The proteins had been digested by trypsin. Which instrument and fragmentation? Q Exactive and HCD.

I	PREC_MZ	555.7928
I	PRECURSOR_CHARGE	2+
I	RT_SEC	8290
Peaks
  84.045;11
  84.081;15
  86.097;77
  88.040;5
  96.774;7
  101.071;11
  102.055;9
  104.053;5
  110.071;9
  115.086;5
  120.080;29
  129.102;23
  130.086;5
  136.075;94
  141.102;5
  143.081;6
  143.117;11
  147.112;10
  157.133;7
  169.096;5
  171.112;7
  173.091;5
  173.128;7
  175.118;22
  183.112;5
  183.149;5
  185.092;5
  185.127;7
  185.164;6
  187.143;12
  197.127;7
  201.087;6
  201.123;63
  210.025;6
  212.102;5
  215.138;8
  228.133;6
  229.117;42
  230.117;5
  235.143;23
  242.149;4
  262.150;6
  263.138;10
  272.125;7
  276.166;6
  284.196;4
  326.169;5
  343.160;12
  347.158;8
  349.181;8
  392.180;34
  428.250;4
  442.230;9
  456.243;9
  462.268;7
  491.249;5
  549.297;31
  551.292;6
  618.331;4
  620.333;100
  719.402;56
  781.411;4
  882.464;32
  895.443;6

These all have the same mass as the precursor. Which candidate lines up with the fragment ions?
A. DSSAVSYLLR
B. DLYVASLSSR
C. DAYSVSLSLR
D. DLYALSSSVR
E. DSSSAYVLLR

Pick B, DLYVASLSSR. Matched b and y fragment ions: 1 for A, 11 for B, 1 for C, 5 for D and 1 for E.

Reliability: confident
Annotated peaks: 86.097: imm L/I; 88.040: a1; 136.075: imm Y; 143.117: internal VA-CO; 171.112: internal VA; 175.118: y1; 201.123: a2; 229.117: b2; 235.143: internal YV-CO; 262.150: y2; 263.138: internal YV; 349.181: y3; 392.180: b3; 462.268: y4; 491.249: b4; 549.297: y5; 620.333: y6; 719.402: y7; 882.464: y8